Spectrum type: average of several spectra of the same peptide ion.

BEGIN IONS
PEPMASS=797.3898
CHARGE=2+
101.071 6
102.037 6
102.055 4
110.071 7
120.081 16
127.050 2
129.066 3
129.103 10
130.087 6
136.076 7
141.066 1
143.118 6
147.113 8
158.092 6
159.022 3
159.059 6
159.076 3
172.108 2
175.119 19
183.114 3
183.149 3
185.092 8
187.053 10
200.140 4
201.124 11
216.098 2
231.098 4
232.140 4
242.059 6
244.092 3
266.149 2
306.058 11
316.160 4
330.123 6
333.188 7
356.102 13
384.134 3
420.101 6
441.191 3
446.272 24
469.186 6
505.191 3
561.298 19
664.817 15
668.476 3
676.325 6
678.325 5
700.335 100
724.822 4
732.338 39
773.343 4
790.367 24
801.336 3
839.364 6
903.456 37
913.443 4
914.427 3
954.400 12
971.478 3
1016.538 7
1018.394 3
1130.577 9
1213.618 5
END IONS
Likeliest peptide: KMGM[+15.9949]NIINDDITGR
Conf.: moderate, 65%
Runners-up: KM[+15.9949]GMNIINDDITGR - very weak, 30%
Same sequence; the site is what is uncertain.
Organism: Escherichia coli
Ion assignments for the leading candidate:
158.092 y1-17
175.119 y1
232.140 y2
316.160 y3-17
333.188 y3
446.272 y4
561.298 y5
676.325 y6
724.822 y13-17^2
773.343 y7-17
790.367 y7
903.456 y8
1016.538 y9
1130.577 y10
1213.618 y11-64

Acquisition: Source species: Escherichia coli. Tandem mass spectra were obtained by HCD.